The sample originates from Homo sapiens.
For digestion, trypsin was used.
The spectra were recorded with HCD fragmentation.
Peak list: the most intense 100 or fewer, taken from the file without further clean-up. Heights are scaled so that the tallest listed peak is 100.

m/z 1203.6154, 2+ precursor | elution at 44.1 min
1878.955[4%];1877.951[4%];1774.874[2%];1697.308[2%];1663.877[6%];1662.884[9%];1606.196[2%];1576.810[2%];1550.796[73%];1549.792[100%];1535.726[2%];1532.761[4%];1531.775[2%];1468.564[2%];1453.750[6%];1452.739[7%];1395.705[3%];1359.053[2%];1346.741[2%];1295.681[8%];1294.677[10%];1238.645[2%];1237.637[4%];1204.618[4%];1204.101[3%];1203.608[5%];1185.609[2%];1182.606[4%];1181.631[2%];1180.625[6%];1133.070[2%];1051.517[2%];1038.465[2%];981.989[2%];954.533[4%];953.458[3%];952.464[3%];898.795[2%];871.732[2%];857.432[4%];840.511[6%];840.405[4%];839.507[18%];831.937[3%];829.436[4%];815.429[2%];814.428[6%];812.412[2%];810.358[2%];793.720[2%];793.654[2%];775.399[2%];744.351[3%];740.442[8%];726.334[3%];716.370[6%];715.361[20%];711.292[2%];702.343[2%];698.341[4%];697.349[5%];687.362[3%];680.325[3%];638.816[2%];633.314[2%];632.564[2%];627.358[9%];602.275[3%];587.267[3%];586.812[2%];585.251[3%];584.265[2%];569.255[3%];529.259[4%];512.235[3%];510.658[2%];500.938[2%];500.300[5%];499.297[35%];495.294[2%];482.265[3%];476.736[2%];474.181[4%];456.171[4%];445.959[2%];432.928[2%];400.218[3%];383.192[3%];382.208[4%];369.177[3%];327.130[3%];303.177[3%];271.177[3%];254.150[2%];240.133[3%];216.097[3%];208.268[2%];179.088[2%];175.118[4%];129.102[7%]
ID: (+43.01)-VKEESQLPGTGGPEDVLQPVQR
Probability: 99%
Also possible: n/a
Elemental formula: C102H168N30O37
Theoretical neutral mass: 2405.2187 Da
Precursor mass error: -1.0 ppm
Bonds covered: 17 of 21
Protein match: A-kinase anchor protein 12 (AKAP12, Q02952)
Protein's organism: Homo sapiens
Measured neutral mass: 2405.216 Da
Peak assignments: y1 (175.118); internal SQ (216.097); b2-NH3 (254.150); b2 (271.177); y2 (303.177); b3-H2O (382.208); b3-NH3 (383.192); b3 (400.218); internal EESQ (474.181); y4-NH3 (482.265); y4 (499.297); y4 M+1 (500.300); b4-NH3 (512.235); b4 (529.259); y5 (627.358); b6-H2O (726.334); y6 (740.442); b6 (744.351); y15++ (775.399); a7 (829.436); y16++ (831.937); y7 (839.507); b7-NH3 (840.405); y7 M+1 (840.511); b7 (857.432); y8 (954.533); y10 (1180.625); y10 M+1 (1181.631); precursor++ (1203.608); precursor++ M+1 (1204.101); y11 (1237.637); y11 M+1 (1238.645); y12 (1294.677); y12 M+1 (1295.681); y13 (1395.705); y14 (1452.739); y14 M+1 (1453.750); y15-H2O (1531.775); y15-NH3 (1532.761); y15 (1549.792); y15 M+1 (1550.796); y16 (1662.884); y16 M+1 (1663.877); y18 (1877.951); y18 M+1 (1878.955)